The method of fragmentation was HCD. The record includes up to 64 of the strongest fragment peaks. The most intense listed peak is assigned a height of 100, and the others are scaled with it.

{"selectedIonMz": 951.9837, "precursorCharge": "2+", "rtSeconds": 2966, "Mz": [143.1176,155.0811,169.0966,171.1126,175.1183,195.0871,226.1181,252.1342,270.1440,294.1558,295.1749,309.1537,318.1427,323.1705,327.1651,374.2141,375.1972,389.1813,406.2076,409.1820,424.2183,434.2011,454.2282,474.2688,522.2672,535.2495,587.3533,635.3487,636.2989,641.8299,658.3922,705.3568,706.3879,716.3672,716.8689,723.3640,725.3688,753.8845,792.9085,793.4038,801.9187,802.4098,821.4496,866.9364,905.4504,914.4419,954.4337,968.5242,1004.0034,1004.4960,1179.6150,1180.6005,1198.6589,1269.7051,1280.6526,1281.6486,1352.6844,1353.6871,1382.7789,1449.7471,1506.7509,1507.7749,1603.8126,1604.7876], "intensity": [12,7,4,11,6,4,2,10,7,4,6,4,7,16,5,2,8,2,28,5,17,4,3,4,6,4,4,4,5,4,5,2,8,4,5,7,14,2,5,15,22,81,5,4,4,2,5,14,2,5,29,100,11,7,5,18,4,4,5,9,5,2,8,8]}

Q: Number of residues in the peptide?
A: It has 18 residues.

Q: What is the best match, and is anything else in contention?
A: GLEPGPATPDFYALVAQ(deam)R
Posterior probability: 0.99

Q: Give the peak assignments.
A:
a2 143.1176
int(PG) 155.0811
int(PA) 169.0966
b2 171.1126
y1 175.1183
int(GPA) 226.1181
int(PGP) 252.1342
int(PAT) 270.1440
int(PGPA) 323.1705
int(GPAT) 327.1651
y3 375.1972
int(PGPAT) 424.2183
b5 454.2282
y4 474.2688
y5 587.3533
y6 658.3922
b8-H2O 705.3568
y13-H2O++ 716.3672
y13-NH3++ 716.8689
b8 723.3640
y13++ 725.3688
y14++ 753.8845
y15-H2O++ 793.4038
y15++ 802.4098
y7 821.4496
y16++ 866.9364
y8 968.5242
y10 1180.6005
y11 1281.6486
y12 1352.6844
y12 13C 1353.6871
y13 1449.7471
y14 1506.7509
y15 1603.8126

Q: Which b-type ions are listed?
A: b2, b5 and b8.

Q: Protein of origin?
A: Bcl-2-like protein 12 (BCL2L12, Q9HB09), residues 80 to 97.

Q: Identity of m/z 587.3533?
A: What appears at m/z 587.3533 is y5, namely the last 5 residues (LVAQR), charge 1+.

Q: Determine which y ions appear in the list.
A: y1, y3, y4, y5, y6, y7, y8, y10, y11, y12, y13, y14, y15 and y16.